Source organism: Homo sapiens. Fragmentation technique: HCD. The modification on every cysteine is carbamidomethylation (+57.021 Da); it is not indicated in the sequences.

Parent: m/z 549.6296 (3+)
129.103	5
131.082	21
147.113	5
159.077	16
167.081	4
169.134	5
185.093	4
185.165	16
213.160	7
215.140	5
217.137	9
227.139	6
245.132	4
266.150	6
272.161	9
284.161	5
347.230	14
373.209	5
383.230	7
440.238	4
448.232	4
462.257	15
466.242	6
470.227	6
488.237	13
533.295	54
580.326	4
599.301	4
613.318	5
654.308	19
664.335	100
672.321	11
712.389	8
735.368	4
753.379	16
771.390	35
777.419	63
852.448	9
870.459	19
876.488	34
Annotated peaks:
- 129.103: y1-18
- 131.082: a2
- 147.113: y1
- 159.077: b2
- 167.081: internal PS-18
- 185.093: internal PS
- 185.165: internal VI-28
- 213.160: internal VI
- 215.140: internal LT
- 217.137: internal IM-28
- 245.132: internal IM
- 266.150: internal PSV-18
- 272.161: b3
- 284.161: internal PSV
- 347.230: y3
- 373.209: b4
- 383.230: internal PSVV
- 462.257: y4
- 470.227: b5-18
- 488.237: b5
- 533.295: y5
- 580.326: y11^2+
- 654.308: b7-18
- 664.335: y6
- 672.321: b7
- 753.379: b8-18
- 771.390: b8
- 777.419: y7
- 852.448: b9-18
- 870.459: b9
- 876.488: y8
Best match: SALTDPSVVIMADSLK (prob. 99%)
Theoretical neutral mass: 1645.8597 Da
Precursor error: +4.4 ppm
Order taken from the database: S1-A2, P6-S7, S14-L15